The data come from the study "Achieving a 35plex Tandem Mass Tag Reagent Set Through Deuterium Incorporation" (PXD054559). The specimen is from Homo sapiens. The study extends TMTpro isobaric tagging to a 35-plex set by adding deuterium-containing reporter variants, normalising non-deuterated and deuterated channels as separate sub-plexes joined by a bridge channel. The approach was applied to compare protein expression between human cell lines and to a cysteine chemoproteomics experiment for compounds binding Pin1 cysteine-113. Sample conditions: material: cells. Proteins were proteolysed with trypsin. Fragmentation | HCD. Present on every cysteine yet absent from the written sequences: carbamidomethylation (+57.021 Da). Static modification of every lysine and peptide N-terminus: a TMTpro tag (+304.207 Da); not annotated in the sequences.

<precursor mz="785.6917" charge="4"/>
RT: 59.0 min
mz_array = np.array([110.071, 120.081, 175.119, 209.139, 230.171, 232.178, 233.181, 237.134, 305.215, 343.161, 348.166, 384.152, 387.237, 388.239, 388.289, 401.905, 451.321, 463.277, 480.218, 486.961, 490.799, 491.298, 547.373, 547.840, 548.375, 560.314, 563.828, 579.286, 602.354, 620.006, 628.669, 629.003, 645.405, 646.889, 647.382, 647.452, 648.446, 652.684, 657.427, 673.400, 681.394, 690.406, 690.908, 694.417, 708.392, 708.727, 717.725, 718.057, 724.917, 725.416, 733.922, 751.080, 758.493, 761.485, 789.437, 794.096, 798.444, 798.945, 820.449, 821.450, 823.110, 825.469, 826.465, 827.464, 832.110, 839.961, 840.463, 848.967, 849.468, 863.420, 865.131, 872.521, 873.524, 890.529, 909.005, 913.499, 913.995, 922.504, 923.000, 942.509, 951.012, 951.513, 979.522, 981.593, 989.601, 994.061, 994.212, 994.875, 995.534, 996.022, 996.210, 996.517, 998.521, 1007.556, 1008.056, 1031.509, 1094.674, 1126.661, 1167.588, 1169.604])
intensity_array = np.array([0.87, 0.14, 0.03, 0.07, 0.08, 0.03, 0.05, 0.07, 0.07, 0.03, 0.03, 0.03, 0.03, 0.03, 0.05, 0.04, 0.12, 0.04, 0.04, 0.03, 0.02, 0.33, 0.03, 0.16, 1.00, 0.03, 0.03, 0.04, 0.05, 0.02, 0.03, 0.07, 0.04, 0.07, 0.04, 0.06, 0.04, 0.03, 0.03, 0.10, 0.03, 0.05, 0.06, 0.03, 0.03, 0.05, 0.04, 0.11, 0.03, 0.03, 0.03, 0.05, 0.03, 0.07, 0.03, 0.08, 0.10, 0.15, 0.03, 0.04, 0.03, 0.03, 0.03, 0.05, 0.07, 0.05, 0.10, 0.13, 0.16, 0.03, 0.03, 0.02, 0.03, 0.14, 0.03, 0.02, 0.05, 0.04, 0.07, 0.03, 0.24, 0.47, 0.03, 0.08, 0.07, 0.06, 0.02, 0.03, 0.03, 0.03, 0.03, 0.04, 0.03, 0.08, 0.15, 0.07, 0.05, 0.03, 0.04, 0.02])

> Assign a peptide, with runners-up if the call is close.
KEDLPTSSETFGLHVENVPK (0.99)

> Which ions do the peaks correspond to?
Imm-H (110.071); Imm-F (120.081); internal HV-CO (209.139); internal HV (237.134); tag ion (305.215); internal VEN (343.161); y1 (451.321); internal HVEN (480.218); b3 2+ (491.298); b4 2+ (547.840); y2 (548.375); y7 2+ (563.828); b6 2+ (646.889); b7-H2O 2+ (681.394); b7 2+ (690.406); b7 2+ isotope (690.908); b14 3+ (717.725); b8-H2O 2+ (724.917); b8-NH3 2+ (725.416); b8 2+ (733.922); y4 (761.485); b9-H2O 2+ (789.437); b9 2+ (798.444); b9 2+ isotope (798.945); b10-H2O 2+ (839.961); b10 2+ (848.967); b10 2+ isotope (849.468); y5-H2O (872.521); y5-H2O isotope (873.524); y5 (890.529); b11-H2O 2+ (913.499); b11-NH3 2+ (913.995); b11 2+ (922.504); b11 2+ isotope (923.000); b12 2+ (951.012); b12 2+ isotope (951.513); b3 (981.593); y6 (989.601); b13 2+ (1007.556); b13 2+ isotope (1008.056); b4 (1094.674); y7 (1126.661)